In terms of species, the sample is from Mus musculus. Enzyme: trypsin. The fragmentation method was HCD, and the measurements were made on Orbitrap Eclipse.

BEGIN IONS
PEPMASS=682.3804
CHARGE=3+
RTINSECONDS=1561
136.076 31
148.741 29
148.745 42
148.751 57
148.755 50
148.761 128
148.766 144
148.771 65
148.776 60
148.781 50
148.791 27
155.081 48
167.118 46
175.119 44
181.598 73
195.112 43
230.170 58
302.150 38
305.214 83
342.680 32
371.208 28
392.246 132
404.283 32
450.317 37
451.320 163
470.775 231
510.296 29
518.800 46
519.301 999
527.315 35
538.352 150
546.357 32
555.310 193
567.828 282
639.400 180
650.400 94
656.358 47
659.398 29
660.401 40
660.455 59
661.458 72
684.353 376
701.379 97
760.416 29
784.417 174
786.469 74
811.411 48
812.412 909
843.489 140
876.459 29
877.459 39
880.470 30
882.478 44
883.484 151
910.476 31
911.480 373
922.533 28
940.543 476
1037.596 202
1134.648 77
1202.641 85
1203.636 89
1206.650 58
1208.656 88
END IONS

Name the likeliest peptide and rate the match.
{"[TMTpro]-SYEQVPPPGFTSK[TMTpro]": "99%"}

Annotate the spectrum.
451.320  y1+ +K[TMTpro]
538.352  y2+ +S
639.400  y3+ +T
786.469  y4+ +F
843.489  y5+ +G
940.543  y6+ +P
470.775  y6++
1037.596  y7+ +P
519.301  y7++
1134.648  y8+ +P
567.828  y8++
392.246  b1+ +[TMTpro]-S
555.310  b2+ +Y
684.353  b3+ +E
812.412  b4+ +Q
911.480  b5+ +V
1202.641  b8+ +PPP
922.533  y6-H2O+
510.296  y7-H2O++
527.315  a2+
656.358  a3+
784.417  a4+
883.484  a5+
155.081  PG internal
167.118  PP-CO internal
195.112  PP internal
302.150  PGF internal
136.076  Imm-Y
305.214  tag ion
1203.636  b8+ iso1

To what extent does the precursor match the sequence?
The error is +3.3 ppm relative to the theoretical m/z of 682.3782.

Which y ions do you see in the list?
y1, y2, y3, y4, y5, y6, y7 and y8.

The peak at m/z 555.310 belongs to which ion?
The peak at m/z 555.310 is the ion b2+, which here means the first 2 residues (SY), charge 1+.